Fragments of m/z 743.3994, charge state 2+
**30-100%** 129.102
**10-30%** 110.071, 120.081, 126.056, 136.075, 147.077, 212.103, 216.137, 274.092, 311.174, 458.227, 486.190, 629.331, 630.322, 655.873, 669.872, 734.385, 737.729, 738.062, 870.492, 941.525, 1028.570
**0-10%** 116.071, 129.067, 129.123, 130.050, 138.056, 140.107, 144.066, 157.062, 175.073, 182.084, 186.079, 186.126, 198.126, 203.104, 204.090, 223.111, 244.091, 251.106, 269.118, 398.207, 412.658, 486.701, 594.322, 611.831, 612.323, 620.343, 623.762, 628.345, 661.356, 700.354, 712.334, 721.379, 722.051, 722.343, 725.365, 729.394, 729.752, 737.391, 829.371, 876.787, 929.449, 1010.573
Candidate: TERLELKASPNVE (99%)
PTMs: none
Share of listed intensity explained: 21%
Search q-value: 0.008
Species: Homo sapiens
Observed mass: 1484.784 Da
Order not shown by the fragments: T1-E2, R3-E5, L6-K7, P10-N11
Matched peaks:
- 130.050: y1-H2O
- 203.104: a2
- 458.227: y4
- 611.831: b11-NH3++
- 620.343: b11++
- 628.345: y11++
- 629.331: b5
- 661.356: b12-NH3++
- 669.872: b12++
- 734.385: prec-H2O++
- 870.492: b7
- 941.525: b8
- 1010.573: b9-H2O
- 1028.570: b9

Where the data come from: Species sampled: Homo sapiens. Sample details: material: blood serum; clinical group: healthy; extract: endogenous peptides (below 10 kDa ultrafiltrate, C18 desalted). The peptides under study were measured in the absence of a protease digestion step. The instrument used was Q Exactive HF.